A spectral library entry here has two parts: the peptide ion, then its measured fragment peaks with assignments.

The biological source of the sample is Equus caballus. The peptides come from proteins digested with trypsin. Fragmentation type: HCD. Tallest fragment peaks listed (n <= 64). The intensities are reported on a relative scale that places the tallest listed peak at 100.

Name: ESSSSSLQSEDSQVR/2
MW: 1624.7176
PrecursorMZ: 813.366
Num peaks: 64
147.076 4 internal-SS-CO
157.061 17 internal-SS-H2O
171.076 9
173.129 3 internal-SL-CO
175.071 9 internal-SS
175.119 28 y1
181.061 10
189.087 8 a2
198.088 3 internal-QS-H2O
199.072 21 b2-H2O
201.122 3 internal-SL
216.097 4 internal-QS
217.082 9 b2
226.082 9
240.097 3
244.093 14 internal-SSS-H2O
250.082 3
262.101 2 internal-SSS
268.093 14
270.147 3
274.188 8 y2
286.103 19 b3-H2O
304.115 4 b3
309.118 3
313.113 5 internal-DSQ-H2O
327.130 5 internal-QSE-H2O
328.112 2
329.181 3 internal-SLQ
331.124 10 internal-DSQ
337.114 12
345.141 3 internal-QSE
346.124 3
355.126 25
373.136 21 b4-H2O
381.178 3
402.245 3 y3
424.145 11
426.197 2
442.158 8
460.168 3 b5-H2O
465.711 3
489.278 64 y4
511.178 14
529.190 5
547.201 2 b6-H2O
604.304 25 y5
642.266 7
733.350 23 y6
802.365 3 y7-H2O
820.380 100 y7
930.427 24 y8-H2O
931.417 34 y8-NH3
948.438 63 y8
990.134 2
1026.489 3
1061.521 45 y9
1148.555 47 y10
1199.568 3
1217.566 3 y11-H2O
1235.586 27 y11
1322.616 10 y12
1342.708 3
1409.644 3 y13
1410.657 4 y13 isotope
Conf.: 99%